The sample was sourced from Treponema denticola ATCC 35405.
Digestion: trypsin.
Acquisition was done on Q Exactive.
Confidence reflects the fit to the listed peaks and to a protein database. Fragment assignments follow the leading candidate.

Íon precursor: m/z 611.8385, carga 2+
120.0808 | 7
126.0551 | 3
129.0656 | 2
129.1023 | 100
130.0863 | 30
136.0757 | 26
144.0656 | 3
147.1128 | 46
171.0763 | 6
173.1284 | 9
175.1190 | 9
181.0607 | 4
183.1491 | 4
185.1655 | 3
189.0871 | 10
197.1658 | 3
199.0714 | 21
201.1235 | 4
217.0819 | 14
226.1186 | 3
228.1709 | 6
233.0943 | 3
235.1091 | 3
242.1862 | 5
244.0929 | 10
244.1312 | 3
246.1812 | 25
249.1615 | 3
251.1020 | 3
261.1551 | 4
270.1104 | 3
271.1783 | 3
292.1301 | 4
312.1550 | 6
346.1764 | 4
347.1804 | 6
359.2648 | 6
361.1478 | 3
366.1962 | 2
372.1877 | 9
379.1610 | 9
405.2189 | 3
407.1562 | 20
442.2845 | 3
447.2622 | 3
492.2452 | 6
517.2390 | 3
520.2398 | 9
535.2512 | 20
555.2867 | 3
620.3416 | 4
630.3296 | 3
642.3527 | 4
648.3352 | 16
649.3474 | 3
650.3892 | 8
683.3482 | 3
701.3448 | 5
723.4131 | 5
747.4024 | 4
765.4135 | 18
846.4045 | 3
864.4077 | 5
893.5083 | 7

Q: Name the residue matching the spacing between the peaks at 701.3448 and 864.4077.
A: The gap equals 163.0629 and corresponds to tyrosine (Y), which has a residue mass of 163.0633.

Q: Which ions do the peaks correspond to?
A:
147.1128 y1
246.1812 y2
359.2648 y3
650.3892 y6
765.4135 y7
893.5083 y8
447.2622 y8++
217.0819 b2
701.3448 b7
864.4077 b8
129.1023 y1-H2O
130.0863 y1-NH3
228.1709 y2-H2O
199.0714 b2-H2O
312.1550 b3-H2O
846.4045 b8-H2O
189.0871 a2
129.0656 internal GA
173.1284 internal SI-CO
201.1235 internal SI
235.1091 internal AY
242.1862 internal IK
244.0929 internal N[Deamidated]GA
244.1312 internal KN[Deamidated]
292.1301 internal GAY
372.1877 internal KN[Deamidated]GA
407.1562 internal N[Deamidated]GAY
136.0757 imm(Y)

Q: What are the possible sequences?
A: ESIKN[Deamidated]GAYIVK (firm, 99%)

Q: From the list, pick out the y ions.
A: y1, y2, y3, y6, y7 and y8.

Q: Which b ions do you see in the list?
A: b2, b7 and b8.